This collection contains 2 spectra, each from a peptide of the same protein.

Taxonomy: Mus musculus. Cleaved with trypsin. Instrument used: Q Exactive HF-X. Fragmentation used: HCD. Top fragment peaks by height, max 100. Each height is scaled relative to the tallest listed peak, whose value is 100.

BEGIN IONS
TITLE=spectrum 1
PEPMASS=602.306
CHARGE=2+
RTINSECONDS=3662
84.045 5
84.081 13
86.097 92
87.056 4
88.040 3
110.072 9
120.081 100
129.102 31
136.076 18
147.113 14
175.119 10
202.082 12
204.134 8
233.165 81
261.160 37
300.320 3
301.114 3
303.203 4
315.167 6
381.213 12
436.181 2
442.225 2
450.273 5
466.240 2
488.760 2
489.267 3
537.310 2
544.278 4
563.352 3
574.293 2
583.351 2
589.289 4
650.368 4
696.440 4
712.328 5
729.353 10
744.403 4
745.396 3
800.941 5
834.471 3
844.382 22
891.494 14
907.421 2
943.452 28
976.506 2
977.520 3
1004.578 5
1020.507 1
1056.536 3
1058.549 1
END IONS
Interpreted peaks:
- immonium F, 120.081
- immonium L/I, 86.097
- a2, 233.165
- b2, 261.160
- y1-H2O, 129.102
- y8, 943.452
- y7, 844.382
- immonium Y, 136.076
- y1, 147.113
- immonium K-NH3, 84.081
- y3, 381.213
- y6, 729.353
- y6-NH3, 712.328
- immonium Q-NH3, 84.045
- y4, 544.278
- y9, 1056.536
- immonium D, 88.040
- internal DQG, 301.114
- internal QGYS, 436.181
Rank 1: FLVDQGYSFK [99%]

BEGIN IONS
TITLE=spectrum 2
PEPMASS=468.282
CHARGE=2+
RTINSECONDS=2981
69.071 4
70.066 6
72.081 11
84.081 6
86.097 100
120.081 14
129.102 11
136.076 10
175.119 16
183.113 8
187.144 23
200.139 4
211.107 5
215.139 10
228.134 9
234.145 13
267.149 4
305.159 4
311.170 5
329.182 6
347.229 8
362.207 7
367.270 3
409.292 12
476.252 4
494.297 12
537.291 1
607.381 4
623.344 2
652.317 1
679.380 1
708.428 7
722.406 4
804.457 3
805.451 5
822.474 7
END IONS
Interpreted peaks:
- immonium L/I, 86.097
- internal TI-CO, 187.144
- immonium F, 120.081
- y2, 234.145
- y4, 494.297
- y1-H2O, 129.102
- internal TI, 215.139
- b2, 228.134
- y3, 347.229
- y6, 708.428
- internal TIF, 362.207
- y7, 822.474
- immonium K-NH3, 84.081
- b3, 329.182
- b2-NH3, 211.107
- b3-H2O, 311.170
- y7-NH3, 805.451
- internal NTIF, 476.252
- y5, 607.381
- a2, 200.139
- y7-H2O, 804.457
Rank 1: INTIFISK [99%]

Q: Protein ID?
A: General transcription and DNA repair factor IIH helicase/translocase subunit XPB (Ercc3, P49135).

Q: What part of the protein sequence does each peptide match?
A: INTIFISK (603-610), FLVDQGYSFK (680-689).

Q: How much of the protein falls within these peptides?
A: Coverage: 18 of 783 residues, 2%.